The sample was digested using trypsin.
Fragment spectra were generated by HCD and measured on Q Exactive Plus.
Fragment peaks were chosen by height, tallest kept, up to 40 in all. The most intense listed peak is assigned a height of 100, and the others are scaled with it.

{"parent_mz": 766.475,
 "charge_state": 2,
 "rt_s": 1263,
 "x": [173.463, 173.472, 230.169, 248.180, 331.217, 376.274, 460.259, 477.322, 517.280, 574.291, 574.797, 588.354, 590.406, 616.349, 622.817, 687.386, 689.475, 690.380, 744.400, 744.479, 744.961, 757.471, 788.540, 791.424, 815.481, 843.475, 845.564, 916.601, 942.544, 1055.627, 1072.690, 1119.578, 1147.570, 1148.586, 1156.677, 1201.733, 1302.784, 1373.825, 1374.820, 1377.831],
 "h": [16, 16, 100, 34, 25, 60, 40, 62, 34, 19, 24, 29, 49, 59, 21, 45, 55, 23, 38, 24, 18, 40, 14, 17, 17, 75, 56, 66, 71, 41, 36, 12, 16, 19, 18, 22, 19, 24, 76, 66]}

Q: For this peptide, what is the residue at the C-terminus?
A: K, lysine.

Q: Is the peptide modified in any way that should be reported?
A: Yes. Present: a TMT 6/10/11-plex tag on the N-terminus and a TMT 6/10/11-plex tag on K11.

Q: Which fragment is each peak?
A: y(1) +K[+229.1629] 376.274, y(2) +T 477.322, y(3) +I 590.406, y(4) +V 689.475, y(5) +V 788.540, y(6) +G 845.564, y(7) +A 916.601, y(9) +GV 1072.690, y(10) +E 1201.733, b(1) +[+229.1629]-T 331.217, b(2) +E 460.259, b(3) +G 517.280, b(4) +V 616.349, b(5) +A 687.386, b(6) +G 744.400, b(7) +V 843.475, b(8) +V 942.544, b(9) +I 1055.627, b(10) +T 1156.677, a(4) 588.354, a(7) 815.481, parent-H2O^2 757.471, tag ion 230.169

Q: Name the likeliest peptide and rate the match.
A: [+229.1629]-TEGVAGVVITK[+229.1629]
Probability correct: 0.99
Runners-up: -